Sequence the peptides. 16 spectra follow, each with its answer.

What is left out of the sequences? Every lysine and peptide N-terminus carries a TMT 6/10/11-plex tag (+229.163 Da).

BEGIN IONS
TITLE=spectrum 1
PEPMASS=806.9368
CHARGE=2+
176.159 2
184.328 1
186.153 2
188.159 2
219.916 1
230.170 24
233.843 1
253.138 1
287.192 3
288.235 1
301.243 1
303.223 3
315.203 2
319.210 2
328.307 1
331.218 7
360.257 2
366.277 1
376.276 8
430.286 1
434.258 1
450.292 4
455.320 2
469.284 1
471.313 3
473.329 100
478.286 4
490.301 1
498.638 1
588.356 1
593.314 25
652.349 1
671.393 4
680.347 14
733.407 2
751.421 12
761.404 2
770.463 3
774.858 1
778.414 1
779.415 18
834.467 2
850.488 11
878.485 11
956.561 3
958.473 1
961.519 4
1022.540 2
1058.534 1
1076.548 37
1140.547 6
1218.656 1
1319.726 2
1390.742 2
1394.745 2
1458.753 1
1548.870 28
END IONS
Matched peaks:
* 376.276 = y1 +K
* 473.329 = y2 +P
* 588.356 = y3 +D
* 834.467 = y5 +VM(ox)
* 331.218 = b1 +T
* 478.286 = b2 +F
* 593.314 = b3 +D
* 680.347 = b4 +S
* 779.415 = b5 +V
* 878.485 = b6 +V
* 1140.547 = b8 +M(ox)D
* 455.320 = y2-18
* 671.393 = y4-64
* 770.463 = y5-64
* 956.561 = y7-64
* 1218.656 = y9-64
* 761.404 = b5-18
* 961.519 = b7-64
* 1076.548 = b8-64
* 303.223 = a1
* 450.292 = a2
* 652.349 = a4
* 751.421 = a5
* 850.488 = a6
* 230.170 = cleaved tag
First choice: TFDSVVM(ox)DPK - 0.99
Monoisotopic mass: 1611.8584 Da
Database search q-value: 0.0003

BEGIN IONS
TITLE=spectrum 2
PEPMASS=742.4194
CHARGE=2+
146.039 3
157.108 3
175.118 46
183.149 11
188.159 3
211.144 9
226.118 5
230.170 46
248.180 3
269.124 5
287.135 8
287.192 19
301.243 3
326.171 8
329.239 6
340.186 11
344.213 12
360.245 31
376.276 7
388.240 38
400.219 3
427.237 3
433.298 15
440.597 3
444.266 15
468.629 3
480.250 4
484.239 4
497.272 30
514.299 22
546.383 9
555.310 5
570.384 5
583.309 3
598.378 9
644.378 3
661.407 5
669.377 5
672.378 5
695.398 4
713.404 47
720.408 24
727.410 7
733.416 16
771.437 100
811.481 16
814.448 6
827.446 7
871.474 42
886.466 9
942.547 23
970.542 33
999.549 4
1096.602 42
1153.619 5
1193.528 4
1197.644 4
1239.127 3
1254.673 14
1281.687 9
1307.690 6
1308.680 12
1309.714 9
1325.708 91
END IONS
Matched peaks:
* 175.118 = y1 +R
* 514.299 = y4 +PLE
* 771.437 = y7 +TGV
* 886.466 = y8 +D
* 999.549 = y9 +L
* 1096.602 = y10 +P
* 1197.644 = y11 +T
* 287.192 = b1 +G
* 388.240 = b2 +T
* 598.378 = b4 +PL
* 713.404 = b5 +D
* 814.448 = b6 +T
* 871.474 = b7 +G
* 970.542 = b8 +V
* 1309.714 = b11 +PLE
* 157.108 = y1-18
* 287.135 = y2-17
* 400.219 = y3-17
* 497.272 = y4-17
* 695.398 = b5-18
* 360.245 = a2
* 570.384 = a4
* 942.547 = a8
* 733.416 = prec-18^2
* 183.149 = int PL-28
* 211.144 = int PL
* 326.171 = int PLD
* 340.186 = int PLE
* 484.239 = int PLDTG
* 583.309 = int PLDTGV
* 230.170 = cleaved tag
First choice: GTPLDTGVPLER - 0.99
Monoisotopic mass: 1482.8245 Da
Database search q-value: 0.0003

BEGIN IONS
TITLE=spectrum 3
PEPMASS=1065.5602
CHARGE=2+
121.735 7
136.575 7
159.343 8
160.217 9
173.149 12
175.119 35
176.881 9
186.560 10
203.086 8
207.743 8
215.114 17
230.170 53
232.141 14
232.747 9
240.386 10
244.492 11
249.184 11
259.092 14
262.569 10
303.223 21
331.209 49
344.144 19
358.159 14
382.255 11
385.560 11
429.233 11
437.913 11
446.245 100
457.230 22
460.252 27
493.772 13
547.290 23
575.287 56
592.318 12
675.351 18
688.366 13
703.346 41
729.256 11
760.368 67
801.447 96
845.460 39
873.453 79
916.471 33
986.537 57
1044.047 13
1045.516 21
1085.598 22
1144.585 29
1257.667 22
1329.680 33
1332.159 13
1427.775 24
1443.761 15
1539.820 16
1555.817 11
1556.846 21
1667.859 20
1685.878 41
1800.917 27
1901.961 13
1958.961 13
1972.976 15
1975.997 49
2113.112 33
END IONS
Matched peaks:
* 175.119 = y1 +R
* 232.141 = y2 +G
* 331.209 = y3 +V
* 460.252 = y4 +E
* 688.366 = y6 +VE
* 801.447 = y7 +L
* 916.471 = y8 +D
* 1045.516 = y9 +E
* 1144.585 = y10 +V
* 1257.667 = y11 +I
* 1427.775 = y13 +GL
* 446.245 = b2 +TD
* 575.287 = b3 +E
* 703.346 = b4 +Q
* 760.368 = b5 +G
* 873.453 = b6 +L
* 986.537 = b7 +I
* 1085.598 = b8 +V
* 1329.680 = b10 +ED
* 215.114 = y2-17
* 1667.859 = y15-17
* 303.223 = a1
* 547.290 = a3
* 675.351 = a4
* 845.460 = a6
* 259.092 = int EE
* 344.144 = int VED
* 358.159 = int EDL
* 457.230 = int IVED
* 230.170 = cleaved tag
First choice: TDEQGLIVEDLVEEVGR - 0.99
Monoisotopic mass: 2129.1055 Da
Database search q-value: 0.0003

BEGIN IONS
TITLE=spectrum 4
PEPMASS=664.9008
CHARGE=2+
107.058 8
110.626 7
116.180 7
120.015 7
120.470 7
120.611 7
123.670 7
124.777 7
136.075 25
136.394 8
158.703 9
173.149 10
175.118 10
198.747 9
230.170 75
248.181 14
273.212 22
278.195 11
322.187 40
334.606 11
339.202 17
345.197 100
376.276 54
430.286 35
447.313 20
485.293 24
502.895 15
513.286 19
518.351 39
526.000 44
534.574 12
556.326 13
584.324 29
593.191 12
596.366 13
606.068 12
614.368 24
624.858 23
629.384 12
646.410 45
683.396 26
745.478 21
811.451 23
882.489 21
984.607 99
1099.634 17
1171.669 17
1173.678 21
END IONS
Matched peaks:
* 376.276 = y1 +K
* 447.313 = y2 +A
* 518.351 = y3 +A
* 646.410 = y4 +Q
* 745.478 = y5 +V
* 984.607 = y8 +PAA
* 345.197 = b1 +D
* 513.286 = b3 +PA
* 584.324 = b4 +A
* 683.396 = b5 +V
* 811.451 = b6 +Q
* 882.489 = b7 +A
* 430.286 = y2-17
* 629.384 = y4-17
* 485.293 = a3
* 556.326 = a4
* 339.202 = int PAAV
* 230.170 = cleaved tag
First choice: DPAAVQAAK - 0.99
Monoisotopic mass: 1327.7865 Da
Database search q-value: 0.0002

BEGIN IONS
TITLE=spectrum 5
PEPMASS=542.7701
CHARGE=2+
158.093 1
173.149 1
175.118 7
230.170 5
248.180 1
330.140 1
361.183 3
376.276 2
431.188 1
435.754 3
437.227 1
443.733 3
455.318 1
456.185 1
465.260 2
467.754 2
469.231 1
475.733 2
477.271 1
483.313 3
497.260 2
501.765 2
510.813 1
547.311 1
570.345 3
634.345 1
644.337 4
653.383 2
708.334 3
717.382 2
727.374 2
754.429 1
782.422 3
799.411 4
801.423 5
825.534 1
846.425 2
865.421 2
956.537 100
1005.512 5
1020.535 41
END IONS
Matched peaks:
* 175.118 = y1 +R
* 708.334 = y6
* 547.311 = b3 +M(ox)GL
* 634.345 = b4 +S
* 158.093 = y1-17
* 644.337 = y6-64
* 483.313 = b3-64
* 570.345 = b4-64
* 717.382 = b5-64
* 846.425 = b6-64
* 230.170 = cleaved tag
First choice: M(ox)GLSM(ox)ER - 0.90
Monoisotopic mass: 1083.5256 Da
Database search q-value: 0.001

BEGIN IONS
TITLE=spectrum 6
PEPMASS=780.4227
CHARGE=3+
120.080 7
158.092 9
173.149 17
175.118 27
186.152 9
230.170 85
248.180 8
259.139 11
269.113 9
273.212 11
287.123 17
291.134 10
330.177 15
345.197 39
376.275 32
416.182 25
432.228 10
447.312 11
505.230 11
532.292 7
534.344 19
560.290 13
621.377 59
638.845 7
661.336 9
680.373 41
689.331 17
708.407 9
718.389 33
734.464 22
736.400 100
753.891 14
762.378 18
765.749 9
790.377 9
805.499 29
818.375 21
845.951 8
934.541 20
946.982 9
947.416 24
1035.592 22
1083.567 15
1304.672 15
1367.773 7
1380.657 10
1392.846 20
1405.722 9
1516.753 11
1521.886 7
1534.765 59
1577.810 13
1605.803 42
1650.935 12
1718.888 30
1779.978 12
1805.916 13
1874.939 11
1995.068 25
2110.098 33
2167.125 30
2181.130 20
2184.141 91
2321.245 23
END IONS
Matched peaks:
* 376.275 = y1 +K
* 447.312 = y2 +A
* 534.344 = y3 +S
* 621.377 = y4 +S
* 734.464 = y5 +L
* 805.499 = y6 +A
* 934.541 = y7 +E
* 1035.592 = y8 +T
* 1392.846 = y9 +K
* 1521.886 = y10 +E
* 1650.935 = y11 +E
* 1779.978 = y12 +E
* 1995.068 = y14 +SQ
* 345.197 = b1 +D
* 432.228 = b2 +S
* 560.290 = b3 +Q
* 689.331 = b4 +E
* 818.375 = b5 +E
* 947.416 = b6 +E
* 1304.672 = b7 +K
* 1405.722 = b8 +T
* 1534.765 = b9 +E
* 1605.803 = b10 +A
* 1718.888 = b11 +L
* 1805.916 = b12 +S
* 946.982 = b13^2 +S
* 1516.753 = b9-18
* 1874.939 = b13-18
* 532.292 = a3
* 661.336 = a4
* 790.377 = a5
* 1577.810 = a10
* 230.170 = cleaved tag
First choice: DSQEEEKTEALSSAK - 0.99
Monoisotopic mass: 2338.2472 Da
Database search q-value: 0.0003

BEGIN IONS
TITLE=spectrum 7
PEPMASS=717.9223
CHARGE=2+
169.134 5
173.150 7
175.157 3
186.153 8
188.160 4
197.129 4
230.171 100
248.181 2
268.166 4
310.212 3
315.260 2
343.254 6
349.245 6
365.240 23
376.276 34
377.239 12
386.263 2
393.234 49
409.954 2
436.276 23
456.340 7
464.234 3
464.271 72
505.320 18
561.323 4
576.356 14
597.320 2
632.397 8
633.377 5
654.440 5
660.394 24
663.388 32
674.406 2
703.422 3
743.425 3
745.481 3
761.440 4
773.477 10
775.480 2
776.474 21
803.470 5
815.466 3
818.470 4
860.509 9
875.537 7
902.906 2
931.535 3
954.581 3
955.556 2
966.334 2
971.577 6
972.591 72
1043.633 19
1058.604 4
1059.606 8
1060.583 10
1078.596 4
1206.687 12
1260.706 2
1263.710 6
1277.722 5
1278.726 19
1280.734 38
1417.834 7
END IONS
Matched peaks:
* 376.276 = y1 +K
* 505.320 = y2 +E
* 633.377 = y3 +Q
* 761.440 = y4 +Q
* 971.577 = y6 +PL
* 1058.604 = y7 +S
* 377.239 = b1 +F
* 464.271 = b2 +S
* 561.323 = b3 +P
* 674.406 = b4 +L
* 743.425 = y4-18
* 349.245 = a1
* 436.276 = a2
* 230.171 = cleaved tag
First choice: FSPLQQEK - 0.99
Monoisotopic mass: 1433.8284 Da
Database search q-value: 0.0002

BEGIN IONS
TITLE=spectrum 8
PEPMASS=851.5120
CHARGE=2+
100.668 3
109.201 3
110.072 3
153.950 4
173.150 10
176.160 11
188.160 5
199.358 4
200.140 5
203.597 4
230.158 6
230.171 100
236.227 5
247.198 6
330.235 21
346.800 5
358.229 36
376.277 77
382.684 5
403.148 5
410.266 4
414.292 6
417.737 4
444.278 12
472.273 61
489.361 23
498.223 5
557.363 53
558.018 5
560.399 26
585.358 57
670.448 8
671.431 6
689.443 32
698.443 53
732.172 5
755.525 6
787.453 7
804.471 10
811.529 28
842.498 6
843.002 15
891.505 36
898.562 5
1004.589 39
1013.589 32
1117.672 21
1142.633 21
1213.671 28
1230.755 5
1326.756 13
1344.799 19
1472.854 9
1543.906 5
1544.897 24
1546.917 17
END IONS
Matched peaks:
* 376.277 = y1 +K
* 489.361 = y2 +I
* 560.399 = y3 +A
* 689.443 = y4 +E
* 804.471 = y5 +D
* 891.505 = y6 +S
* 1004.589 = y7 +L
* 1117.672 = y8 +I
* 1230.755 = y9 +I
* 1344.799 = y10 +N
* 358.229 = b1 +Q
* 472.273 = b2 +N
* 585.358 = b3 +I
* 698.443 = b4 +I
* 811.529 = b5 +L
* 898.562 = b6 +S
* 1013.589 = b7 +D
* 1142.633 = b8 +E
* 1213.671 = b9 +A
* 1326.756 = b10 +I
* 671.431 = y4-18
* 787.453 = y5-17
* 330.235 = a1
* 444.278 = a2
* 557.363 = a3
* 670.448 = a4
* 843.002 = prec-17^2
* 403.148 = int SDEA
* 230.171 = cleaved tag
First choice: QNIILSDEAIK - 0.99
Monoisotopic mass: 1701.0078 Da
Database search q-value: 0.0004

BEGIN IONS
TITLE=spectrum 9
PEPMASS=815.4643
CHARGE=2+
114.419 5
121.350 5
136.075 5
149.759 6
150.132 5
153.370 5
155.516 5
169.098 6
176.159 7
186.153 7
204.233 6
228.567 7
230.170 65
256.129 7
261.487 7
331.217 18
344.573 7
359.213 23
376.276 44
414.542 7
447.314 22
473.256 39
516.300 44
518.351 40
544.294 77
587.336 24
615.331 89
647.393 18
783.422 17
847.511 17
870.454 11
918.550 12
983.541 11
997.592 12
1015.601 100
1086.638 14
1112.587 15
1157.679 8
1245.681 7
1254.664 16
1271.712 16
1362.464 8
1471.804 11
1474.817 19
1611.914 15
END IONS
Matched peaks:
* 376.276 = y1 +K
* 447.314 = y2 +A
* 518.351 = y3 +A
* 647.393 = y4 +E
* 847.511 = y6 +SL
* 918.550 = y7 +A
* 1015.601 = y8 +P
* 1086.638 = y9 +A
* 1157.679 = y10 +A
* 1271.712 = y11 +N
* 359.213 = b1 +E
* 473.256 = b2 +N
* 544.294 = b3 +A
* 615.331 = b4 +A
* 783.422 = b6 +PA
* 870.454 = b7 +S
* 983.541 = b8 +L
* 1112.587 = b9 +E
* 1254.664 = b11 +AA
* 997.592 = y8-18
* 331.217 = a1
* 516.300 = a3
* 587.336 = a4
* 169.098 = int AP
* 256.129 = int PAS
* 230.170 = cleaved tag
First choice: ENAAPASLEAAK - 0.99
Monoisotopic mass: 1628.9139 Da
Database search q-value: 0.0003

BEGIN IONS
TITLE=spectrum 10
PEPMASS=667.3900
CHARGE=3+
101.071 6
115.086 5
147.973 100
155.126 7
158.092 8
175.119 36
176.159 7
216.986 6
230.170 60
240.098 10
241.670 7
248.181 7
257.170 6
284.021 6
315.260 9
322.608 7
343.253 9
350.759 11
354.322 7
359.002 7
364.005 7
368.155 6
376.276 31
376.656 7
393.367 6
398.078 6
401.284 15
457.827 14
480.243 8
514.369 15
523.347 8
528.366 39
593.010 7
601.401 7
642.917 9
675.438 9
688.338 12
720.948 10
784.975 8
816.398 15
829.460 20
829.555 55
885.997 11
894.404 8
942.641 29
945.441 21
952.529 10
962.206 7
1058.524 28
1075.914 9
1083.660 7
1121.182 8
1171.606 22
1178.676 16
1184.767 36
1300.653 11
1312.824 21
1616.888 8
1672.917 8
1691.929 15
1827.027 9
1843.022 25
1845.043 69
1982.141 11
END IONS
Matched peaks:
* 175.119 = y1 +R
* 688.338 = y5
* 816.398 = y6 +Q
* 945.441 = y7 +E
* 1058.524 = y8 +L
* 1171.606 = y9 +I
* 1300.653 = y10 +E
* 829.460 = y11^2 +K
* 343.253 = b1 +L
* 350.759 = b2^2 +K
* 829.555 = b3 +E
* 942.641 = b4 +I
* 528.366 = b5^2 +L
* 1184.767 = b6 +E
* 1312.824 = b7 +Q
* 720.948 = b8^2 +Q
* 784.975 = b9^2 +Q
* 158.092 = y1-17
* 315.260 = a1
* 101.071 = imm Q
* 230.170 = cleaved tag
First choice: LKEILEQQQQER - 0.99
Monoisotopic mass: 1999.1468 Da
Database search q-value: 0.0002

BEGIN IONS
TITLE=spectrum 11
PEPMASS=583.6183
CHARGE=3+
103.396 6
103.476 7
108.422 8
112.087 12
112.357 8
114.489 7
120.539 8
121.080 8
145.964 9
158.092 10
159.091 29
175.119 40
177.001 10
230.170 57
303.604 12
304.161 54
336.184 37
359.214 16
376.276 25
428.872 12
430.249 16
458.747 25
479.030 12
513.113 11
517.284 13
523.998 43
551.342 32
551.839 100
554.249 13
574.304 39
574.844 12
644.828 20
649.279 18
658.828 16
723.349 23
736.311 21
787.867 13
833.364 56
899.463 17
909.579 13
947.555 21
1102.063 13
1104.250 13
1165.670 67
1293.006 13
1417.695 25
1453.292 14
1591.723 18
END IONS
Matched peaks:
* 175.119 = y1 +R
* 304.161 = y2 +E
* 649.279 = y5 +SEE
* 736.311 = y6 +S
* 833.364 = y7 +P
* 359.214 = b1 +E
* 430.249 = b2 +A
* 517.284 = b3 +S
* 574.304 = b4 +G
* 458.747 = b6^2 +WR
* 658.828 = b10^2
* 723.349 = b11^2 +E
* 787.867 = b12^2 +E
* 158.092 = y1-17
* 899.463 = b6-17
* 112.087 = imm R-17
* 159.091 = imm W
* 230.170 = cleaved tag
First choice: EASGWRPSSEEER - 0.99
Monoisotopic mass: 1747.8328 Da
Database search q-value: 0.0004

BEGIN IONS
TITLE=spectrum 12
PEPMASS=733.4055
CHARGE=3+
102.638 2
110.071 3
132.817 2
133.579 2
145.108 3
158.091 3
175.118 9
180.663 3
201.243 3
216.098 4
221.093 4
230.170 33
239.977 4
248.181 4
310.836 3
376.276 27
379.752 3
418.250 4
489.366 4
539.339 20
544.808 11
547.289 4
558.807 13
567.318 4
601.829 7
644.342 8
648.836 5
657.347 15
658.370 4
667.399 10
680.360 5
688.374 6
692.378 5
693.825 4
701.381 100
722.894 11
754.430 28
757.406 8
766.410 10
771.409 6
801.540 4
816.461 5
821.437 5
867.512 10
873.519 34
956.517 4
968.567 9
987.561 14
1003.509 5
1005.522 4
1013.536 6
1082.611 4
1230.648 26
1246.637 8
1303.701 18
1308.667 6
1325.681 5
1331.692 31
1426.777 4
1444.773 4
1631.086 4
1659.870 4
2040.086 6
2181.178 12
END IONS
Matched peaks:
* 376.276 = y1 +K
* 539.339 = y2 +Y
* 667.399 = y3 +Q
* 754.430 = y4 +S
* 867.512 = y5 +L
* 968.567 = y6 +T
* 1082.611 = y7 +N
* 1325.681 = y9 +NE
* 379.752 = b3^2 +NKG
* 873.519 = b4 +D
* 987.561 = b5 +N
* 558.807 = b6^2 +E
* 1230.648 = b7 +N
* 1331.692 = b8 +T
* 1444.773 = b9 +L
* 722.894 = b9^2
* 766.410 = b10^2 +S
* 1659.870 = b11 +Q
* 1308.667 = y9-17
* 657.347 = b8-18^2
* 1426.777 = b9-18
* 757.406 = b10-18^2
* 821.437 = b11-18^2
* 1303.701 = a8
* 216.098 = int NT
* 230.170 = cleaved tag
First choice: NKGDNENTLSQYK - 0.99
Monoisotopic mass: 2197.1947 Da
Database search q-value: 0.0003

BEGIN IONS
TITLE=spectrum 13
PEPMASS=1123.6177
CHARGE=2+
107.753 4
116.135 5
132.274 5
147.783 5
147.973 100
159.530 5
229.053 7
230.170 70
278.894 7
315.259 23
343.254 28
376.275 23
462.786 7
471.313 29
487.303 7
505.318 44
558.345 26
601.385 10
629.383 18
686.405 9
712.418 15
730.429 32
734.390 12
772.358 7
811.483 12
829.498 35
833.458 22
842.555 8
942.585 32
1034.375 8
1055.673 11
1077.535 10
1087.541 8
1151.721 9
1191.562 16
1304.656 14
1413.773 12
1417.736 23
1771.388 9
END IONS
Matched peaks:
* 376.275 = y1 +K
* 505.318 = y2 +E
* 734.390 = y4 +ND
* 833.458 = y5 +V
* 1077.535 = y7 +ED
* 1191.562 = y8 +N
* 1304.656 = y9 +L
* 1417.736 = y10 +L
* 343.254 = b1 +I
* 471.313 = b2 +Q
* 558.345 = b3 +S
* 629.383 = b4 +A
* 730.429 = b5 +T
* 829.498 = b6 +V
* 942.585 = b7 +L
* 1055.673 = b8 +L
* 1413.773 = b11 +NED
* 487.303 = y2-18
* 712.418 = b5-18
* 811.483 = b6-18
* 315.259 = a1
* 601.385 = a4
* 230.170 = cleaved tag
First choice: IQSATVLLNEDVNDEK - 0.99
Monoisotopic mass: 2245.2207 Da
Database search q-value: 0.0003

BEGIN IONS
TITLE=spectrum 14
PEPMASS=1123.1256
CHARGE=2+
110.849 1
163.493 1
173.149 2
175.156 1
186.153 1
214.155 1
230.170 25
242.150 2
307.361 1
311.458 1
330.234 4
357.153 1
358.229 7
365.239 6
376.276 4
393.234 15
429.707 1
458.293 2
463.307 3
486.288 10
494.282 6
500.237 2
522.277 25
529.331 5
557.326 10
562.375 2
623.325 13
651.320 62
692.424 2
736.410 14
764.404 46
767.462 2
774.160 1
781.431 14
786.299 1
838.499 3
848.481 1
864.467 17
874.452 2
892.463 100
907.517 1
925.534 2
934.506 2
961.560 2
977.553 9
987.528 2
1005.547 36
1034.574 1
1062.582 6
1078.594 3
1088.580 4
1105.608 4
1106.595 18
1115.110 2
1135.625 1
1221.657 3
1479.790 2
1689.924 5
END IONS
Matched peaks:
* 376.276 = y1 +K
* 463.307 = y2 +S
* 562.375 = y3 +V
* 934.506 = y6 +NEE
* 1221.657 = y9 +STV
* 358.229 = b1 +Q
* 486.288 = b2 +Q
* 557.326 = b3 +A
* 767.462 = b5 +PL
* 838.499 = b6 +A
* 925.534 = b7 +S
* 907.517 = b7-18
* 330.234 = a1
* 458.293 = a2
* 529.331 = a3
* 230.170 = cleaved tag
First choice: QQAPLASVSTVNEEVSK - 0.90
Monoisotopic mass: 2244.2367 Da
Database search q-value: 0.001

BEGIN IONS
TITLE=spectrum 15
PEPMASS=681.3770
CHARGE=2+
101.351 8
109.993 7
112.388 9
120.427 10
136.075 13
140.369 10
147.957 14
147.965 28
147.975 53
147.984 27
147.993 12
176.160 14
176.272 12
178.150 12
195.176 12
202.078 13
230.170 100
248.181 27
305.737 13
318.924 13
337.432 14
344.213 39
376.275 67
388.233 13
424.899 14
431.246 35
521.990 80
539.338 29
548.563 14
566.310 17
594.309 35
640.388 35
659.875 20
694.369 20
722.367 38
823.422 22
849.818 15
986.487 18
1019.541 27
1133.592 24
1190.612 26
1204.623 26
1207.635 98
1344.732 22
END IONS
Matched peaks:
* 376.275 = y1 +K
* 539.338 = y2 +Y
* 640.388 = y3 +T
* 344.213 = b1 +N
* 431.246 = b2 +S
* 594.309 = b3 +Y
* 722.367 = b4 +Q
* 823.422 = b5 +T
* 986.487 = b6 +Y
* 566.310 = a3
* 694.369 = a4
* 136.075 = imm Y
* 230.170 = cleaved tag
First choice: NSYQTYK - 0.99
Monoisotopic mass: 1360.7393 Da
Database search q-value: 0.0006

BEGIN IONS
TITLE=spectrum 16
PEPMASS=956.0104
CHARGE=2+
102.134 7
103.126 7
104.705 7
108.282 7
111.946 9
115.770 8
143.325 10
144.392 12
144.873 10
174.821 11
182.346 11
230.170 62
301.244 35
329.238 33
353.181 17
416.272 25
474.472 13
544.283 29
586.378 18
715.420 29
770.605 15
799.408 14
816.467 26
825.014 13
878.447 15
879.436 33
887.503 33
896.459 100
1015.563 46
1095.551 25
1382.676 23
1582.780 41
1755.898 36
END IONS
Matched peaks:
* 544.283 = y5
* 799.408 = y8 +PSA
* 896.459 = y9 +P
* 1095.551 = y11 +AQ
* 1382.676 = y14 +GET
* 1582.780 = y16 +SL
* 329.238 = b1 +V
* 416.272 = b2 +S
* 586.378 = b4 +LG
* 715.420 = b5 +E
* 816.467 = b6 +T
* 887.503 = b7 +A
* 1015.563 = b8 +Q
* 878.447 = y9-18
* 879.436 = y9-17
* 301.244 = a1
* 353.181 = int PPSA
* 230.170 = cleaved tag
First choice: VSLGETAQPPSAPQGSR - 0.99
Monoisotopic mass: 1910.0060 Da
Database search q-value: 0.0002

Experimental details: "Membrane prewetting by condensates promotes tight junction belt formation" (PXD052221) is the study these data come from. This one is from Canis lupus familiaris. The peptides come from proteins digested with trypsin. Source instrument: Orbitrap Fusion Lumos.